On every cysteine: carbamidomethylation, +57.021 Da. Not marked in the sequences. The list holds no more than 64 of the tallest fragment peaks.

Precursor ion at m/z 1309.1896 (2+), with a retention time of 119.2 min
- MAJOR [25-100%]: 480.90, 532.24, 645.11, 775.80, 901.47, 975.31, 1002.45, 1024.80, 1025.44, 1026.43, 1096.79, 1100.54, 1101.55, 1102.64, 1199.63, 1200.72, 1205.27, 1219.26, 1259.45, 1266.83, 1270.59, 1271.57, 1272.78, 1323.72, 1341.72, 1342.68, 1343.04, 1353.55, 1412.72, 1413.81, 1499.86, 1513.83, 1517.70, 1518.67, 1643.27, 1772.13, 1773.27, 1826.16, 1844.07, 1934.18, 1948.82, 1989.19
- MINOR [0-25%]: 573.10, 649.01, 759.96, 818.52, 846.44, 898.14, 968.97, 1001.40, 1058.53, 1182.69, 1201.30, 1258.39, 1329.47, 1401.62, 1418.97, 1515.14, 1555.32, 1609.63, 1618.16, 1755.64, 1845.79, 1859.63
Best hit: AFADVGTIAEETAAAVVDQLIGGTVAK
Estimated confidence: near certain
Other contenders: -
Mods: none
Molecular formula: C115H189N29O40
Monoisotopic mass: 2616.3647 Da
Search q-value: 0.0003
Order taken from the database: A1-A9, D18-I21, G22-K27
Annotation:
* 532.24 = y6
* 846.44 = b9
* 975.31 = b10
* 1001.40 = y10
* 1100.54 = y11
* 1101.55 = y11+i
* 1182.69 = y12-NH3
* 1199.63 = y12
* 1270.59 = y13
* 1329.47 = b14-H2O
* 1341.72 = y14
* 1412.72 = y15
* 1413.81 = y15+i
* 1513.83 = y16
* 1517.70 = b16

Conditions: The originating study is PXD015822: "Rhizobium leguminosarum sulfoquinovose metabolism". Organism: Rhizobium cf. leguminosarum. Conditions of this sample: material: whole cell lysate; treatment: sulfoquinovose. Proteins were subjected to digestion with trypsin. Fragmentation was carried out by CID, with LTQ Orbitrap Elite as the instrument. Fragment tolerance: 0.5 m/z.